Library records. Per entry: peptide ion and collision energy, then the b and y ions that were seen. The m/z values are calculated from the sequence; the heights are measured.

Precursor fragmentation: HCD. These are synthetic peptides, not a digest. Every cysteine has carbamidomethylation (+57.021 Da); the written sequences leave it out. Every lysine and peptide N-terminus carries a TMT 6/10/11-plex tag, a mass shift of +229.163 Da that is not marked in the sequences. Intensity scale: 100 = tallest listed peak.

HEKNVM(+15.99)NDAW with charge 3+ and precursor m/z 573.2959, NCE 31
205.097 34 y1
276.134 10 y2
367.229 4 b1
427.268 8 b3 2+
484.290 26 b4 2+
496.272 4 b2
533.824 44 b5 2+
607.342 25 b6 2+
664.363 12 b7 2+
721.877 100 b8 2+
757.395 57 b9 2+

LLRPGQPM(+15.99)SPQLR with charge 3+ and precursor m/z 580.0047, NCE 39
175.119 100 y1
257.161 4 y4 2+
288.203 8 y2
306.723 25 b3 2+
343.254 33 b1
383.760 12 b5 2+
422.721 8 y7 2+
447.790 42 b6 2+
456.338 21 b2
513.314 58 y4
569.834 8 b8 2+
600.346 46 y5
613.350 8 b9 2+
725.906 8 b11 2+
766.514 8 b5
782.448 17 b12 2+
844.435 8 y7

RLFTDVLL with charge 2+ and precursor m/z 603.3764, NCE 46
132.102 4 y1
245.186 3 y2
344.254 6 y3
374.239 6 b4 2+
386.271 6 b1
431.753 100 b5 2+
481.287 2 b6 2+
499.355 2 b2
646.424 2 b3
707.397 3 y6
747.471 4 b4
820.482 2 y7
862.498 55 b5
961.567 2 b6

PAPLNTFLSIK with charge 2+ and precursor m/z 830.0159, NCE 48
327.223 14 b1
376.276 61 y1
398.260 100 b2
489.360 17 y2
495.313 7 b3
576.392 23 y3
608.397 14 b4
689.476 9 y4
722.440 18 b5
823.488 8 b6
836.544 4 y5
937.592 3 y6
970.556 5 b7
1051.635 2 y7
1083.640 2 b8
1170.672 1 b9

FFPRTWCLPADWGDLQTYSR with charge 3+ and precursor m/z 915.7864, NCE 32
175.119 9 y1
262.151 3 y2
377.239 12 b1
384.206 6 y6 2+
389.234 4 b4 2+
425.214 3 y3
524.307 11 b2
526.262 4 y4
532.798 2 b6 2+
612.813 17 b7 2+
654.321 4 y5
669.355 23 b8 2+
704.828 9 y12 2+
717.881 5 b9 2+
753.400 8 b10 2+
761.370 1 y13 2+
767.405 44 y6
810.913 100 b11 2+
882.432 6 y7
903.953 4 b12 2+
932.464 3 b13 2+
939.453 13 y8
989.977 30 b14 2+
1046.519 4 b15 2+
1110.549 4 b16 2+
1111.526 6 y18 2+
1125.532 37 y9
1185.060 4 y19 2+
1240.559 6 y10
1242.604 2 b18 2+
1286.120 3 b19 2+
1311.596 3 y11
1337.703 3 b8
1408.649 13 y12

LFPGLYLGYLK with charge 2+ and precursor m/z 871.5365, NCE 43
343.254 100 b1
376.276 38 y1
489.360 21 y2
490.323 45 b2
587.375 2 b3
644.397 15 b4
652.423 11 y3
709.445 27 y4
757.481 13 b5
822.529 14 y5
920.544 8 b6
985.592 8 y6
1033.628 2 b7
1090.650 4 b8
1155.698 3 y8
1252.750 10 y9
1253.713 6 b9
1399.819 2 y10

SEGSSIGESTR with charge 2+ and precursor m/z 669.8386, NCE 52
175.119 100 y1
276.167 19 y2
317.202 28 b1
363.199 35 y3
446.245 29 b2
503.266 25 b3
549.263 9 y5
590.298 44 b4
662.347 5 y6
677.330 55 b5
749.379 2 y7
790.414 7 b6
847.436 9 b7
893.432 5 y9

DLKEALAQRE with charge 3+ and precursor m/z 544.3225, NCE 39
148.060 10 y1
304.162 8 y2
344.193 2 y6 2+
345.197 49 b1
408.273 17 b3 2+
432.220 5 y3
458.281 9 b2
472.794 62 b4 2+
503.257 13 y4
508.313 100 b5 2+
564.855 81 b6 2+
587.343 10 y8 2+
600.374 47 b7 2+
616.341 9 y5
643.885 41 y9 2+
664.403 25 b8 2+
687.378 21 y6
816.421 9 y7
944.582 1 b4
1173.679 1 y8

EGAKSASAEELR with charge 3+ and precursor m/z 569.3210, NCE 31
175.119 20 y1
288.203 68 y2
359.213 5 b1
417.246 8 y3
422.768 7 b4 2+
466.284 3 b5 2+
487.271 1 b3
501.803 8 b6 2+
545.319 7 b7 2+
580.837 9 b8 2+
610.346 2 y9 2+
645.359 33 b9 2+
645.864 15 y10 2+
674.375 8 y11 2+
704.357 2 y6
709.880 100 b10 2+
766.422 15 b11 2+
862.427 2 y8